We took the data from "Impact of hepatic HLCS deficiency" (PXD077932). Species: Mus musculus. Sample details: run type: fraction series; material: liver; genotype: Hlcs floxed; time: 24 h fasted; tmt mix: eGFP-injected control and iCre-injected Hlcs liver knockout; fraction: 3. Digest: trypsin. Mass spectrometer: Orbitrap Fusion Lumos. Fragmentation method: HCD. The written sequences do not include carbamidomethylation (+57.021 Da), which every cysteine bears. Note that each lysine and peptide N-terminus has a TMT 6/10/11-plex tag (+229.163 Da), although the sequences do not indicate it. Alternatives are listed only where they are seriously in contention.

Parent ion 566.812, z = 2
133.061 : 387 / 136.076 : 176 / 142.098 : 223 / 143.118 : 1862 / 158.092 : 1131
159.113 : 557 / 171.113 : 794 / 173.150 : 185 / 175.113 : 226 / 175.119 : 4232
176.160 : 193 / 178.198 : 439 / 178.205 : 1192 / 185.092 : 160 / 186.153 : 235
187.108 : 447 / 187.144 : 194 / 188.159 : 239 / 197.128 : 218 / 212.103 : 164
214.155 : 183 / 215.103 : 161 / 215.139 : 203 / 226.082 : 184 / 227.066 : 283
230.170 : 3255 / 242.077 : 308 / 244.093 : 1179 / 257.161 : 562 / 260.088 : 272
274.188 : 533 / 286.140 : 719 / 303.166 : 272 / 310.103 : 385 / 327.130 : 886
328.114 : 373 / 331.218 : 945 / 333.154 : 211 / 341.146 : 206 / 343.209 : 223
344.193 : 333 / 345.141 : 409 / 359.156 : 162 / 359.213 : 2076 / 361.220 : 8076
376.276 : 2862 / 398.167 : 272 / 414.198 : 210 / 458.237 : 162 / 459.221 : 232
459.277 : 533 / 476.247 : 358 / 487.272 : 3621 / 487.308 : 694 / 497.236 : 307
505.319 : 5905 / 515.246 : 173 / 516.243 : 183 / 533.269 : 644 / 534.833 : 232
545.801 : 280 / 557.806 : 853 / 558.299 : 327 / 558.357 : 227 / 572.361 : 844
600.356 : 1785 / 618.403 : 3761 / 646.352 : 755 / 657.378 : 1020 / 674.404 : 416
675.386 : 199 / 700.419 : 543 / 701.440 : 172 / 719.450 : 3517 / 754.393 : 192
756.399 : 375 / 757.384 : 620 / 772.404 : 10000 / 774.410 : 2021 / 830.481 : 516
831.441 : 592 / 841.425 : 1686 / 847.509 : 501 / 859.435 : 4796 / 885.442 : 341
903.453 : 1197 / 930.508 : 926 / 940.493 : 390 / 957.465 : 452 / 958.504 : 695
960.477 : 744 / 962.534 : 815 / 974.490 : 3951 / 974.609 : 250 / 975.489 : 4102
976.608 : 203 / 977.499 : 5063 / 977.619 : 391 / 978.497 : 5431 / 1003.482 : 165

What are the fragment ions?
175.119,y1 +R
274.188,y2 +V
361.220,y3 +S
476.247,y4 +D
533.269,y5 +G
646.352,y6 +I
774.410,y7 +Q
359.213,b1 +E
487.272,b2 +Q
600.356,b3 +I
657.378,b4 +G
772.404,b5 +D
859.435,b6 +S
958.504,b7 +V
158.092,y1-NH3
257.161,y2-NH3
343.209,y3-H2O
344.193,y3-NH3
458.237,y4-H2O
459.221,y4-NH3
516.243,y5-NH3
756.399,y7-H2O
757.384,y7-NH3
754.393,b5-H2O
841.425,b6-H2O
940.493,b7-H2O
331.218,a1
459.277,a2
572.361,a3
831.441,a6
930.508,a7
557.806,p-H2O++
558.299,p-NH3++
143.118,int. IG-CO
159.113,int. SV-CO
171.113,int. IG
187.108,int. SV
242.077,int. GDS-H2O
260.088,int. GDS
286.140,int. IGD
359.156,int. GDSV
414.198,int. QIGD
230.170,intact tag

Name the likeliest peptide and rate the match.
EQIGDSVR
How sure: 99%

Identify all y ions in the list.
y1, y2, y3, y4, y5, y6 and y7.

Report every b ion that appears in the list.
b1, b2, b3, b4, b5, b6 and b7.

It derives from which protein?
Interferon alpha/beta receptor 2 (Ifnar2, O35664), residues 175 to 182; it is shared, with other genes numbering 1.

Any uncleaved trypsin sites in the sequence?
No.